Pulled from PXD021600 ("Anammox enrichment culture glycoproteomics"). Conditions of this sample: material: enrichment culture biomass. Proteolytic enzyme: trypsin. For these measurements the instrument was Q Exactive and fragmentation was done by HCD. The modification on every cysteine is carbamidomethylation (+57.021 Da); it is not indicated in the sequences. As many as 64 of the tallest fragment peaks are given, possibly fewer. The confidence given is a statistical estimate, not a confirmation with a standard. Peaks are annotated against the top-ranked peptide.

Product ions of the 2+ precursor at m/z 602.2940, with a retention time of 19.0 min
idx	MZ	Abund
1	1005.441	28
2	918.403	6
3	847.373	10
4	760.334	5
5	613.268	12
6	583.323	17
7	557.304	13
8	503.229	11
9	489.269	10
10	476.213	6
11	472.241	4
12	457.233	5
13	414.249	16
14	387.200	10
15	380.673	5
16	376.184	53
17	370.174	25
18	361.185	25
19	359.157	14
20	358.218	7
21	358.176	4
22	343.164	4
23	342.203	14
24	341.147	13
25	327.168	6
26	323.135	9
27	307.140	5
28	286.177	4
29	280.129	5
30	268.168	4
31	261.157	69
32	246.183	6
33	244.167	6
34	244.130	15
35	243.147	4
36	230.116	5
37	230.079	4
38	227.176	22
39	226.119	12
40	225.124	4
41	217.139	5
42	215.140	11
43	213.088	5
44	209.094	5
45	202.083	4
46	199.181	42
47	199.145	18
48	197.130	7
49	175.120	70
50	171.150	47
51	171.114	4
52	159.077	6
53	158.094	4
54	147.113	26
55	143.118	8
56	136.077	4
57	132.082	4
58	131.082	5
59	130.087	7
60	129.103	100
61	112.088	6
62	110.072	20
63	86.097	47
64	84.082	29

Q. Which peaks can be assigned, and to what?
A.
y1 175.120
a2 171.150
y9 1005.441
y3 361.185
imm(H) 110.072
b2 199.145
y5 613.268
y9^2 503.229
y7 847.373
imm(R-NH3) 112.088
y4 476.213
y8 918.403
y5^2 307.140
y6 760.334
y6^2 380.673
b3-H2O 268.168
y1-NH3 158.094
b3 286.177

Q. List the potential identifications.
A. VVSASFHDGER
How sure: 0.99

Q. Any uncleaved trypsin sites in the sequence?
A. It has none.

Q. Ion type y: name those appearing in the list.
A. y1, y3, y4, y5, y6, y7, y8 and y9.

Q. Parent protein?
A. Uncharacterized protein (KsCSTR_31080, Q1Q532, Kuenenia stuttgartiensis), residues 181 to 191 (other genes whose proteins hold it: 1).

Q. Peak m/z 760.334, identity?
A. m/z 760.334: y6, the last 6 residues (FHDGER), charge 1+.